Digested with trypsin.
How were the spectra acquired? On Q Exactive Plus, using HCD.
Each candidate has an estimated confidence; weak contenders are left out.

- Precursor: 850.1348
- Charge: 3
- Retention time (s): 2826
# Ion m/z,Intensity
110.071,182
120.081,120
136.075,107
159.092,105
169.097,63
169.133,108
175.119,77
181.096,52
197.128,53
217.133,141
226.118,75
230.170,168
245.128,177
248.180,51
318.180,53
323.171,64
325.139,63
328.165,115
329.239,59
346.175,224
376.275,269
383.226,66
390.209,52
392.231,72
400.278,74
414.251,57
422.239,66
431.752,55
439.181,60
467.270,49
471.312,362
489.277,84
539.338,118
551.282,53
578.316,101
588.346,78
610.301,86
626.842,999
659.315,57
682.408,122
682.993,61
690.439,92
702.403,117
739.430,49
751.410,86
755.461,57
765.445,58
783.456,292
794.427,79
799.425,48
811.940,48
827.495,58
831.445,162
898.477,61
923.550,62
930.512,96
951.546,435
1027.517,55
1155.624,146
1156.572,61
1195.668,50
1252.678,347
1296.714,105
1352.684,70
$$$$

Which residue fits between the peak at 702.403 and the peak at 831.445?
The match is glutamate (E): gap 129.042, residue mass 129.043.

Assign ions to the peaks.
376.275	y1 +K(tmt)
539.338	y2 +Y
702.403	y3 +Y
831.445	y4 +E
930.512	y5 +V
1155.624	y7 +PQ
578.316	y7^2
1252.678	y8 +P
626.842	y8^2
799.425	y11^2 +PFT
329.239	b1 +(tmt)-V
400.278	b2 +A
471.312	b3 +A
682.408	b5 +PN
783.456	b6 +T
951.546	b8 +PA
1195.668	b10 +PF
1296.714	b11 +T
765.445	b6-18
755.461	a6
923.550	a8
169.097	internal-AP
217.133	internal-PF-28
226.118	internal-PQ
245.128	internal-PF
323.171	internal-PPQ
328.165	internal-PFT-18
346.175	internal-PFT
422.239	internal-PPQV
551.282	internal-PPQVE
120.081	imm(F)
136.075	imm(Y)
230.170	tag ion

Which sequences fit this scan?
(tmt)-VAAPNTPAPFTPPQVEYYK(tmt) (firm)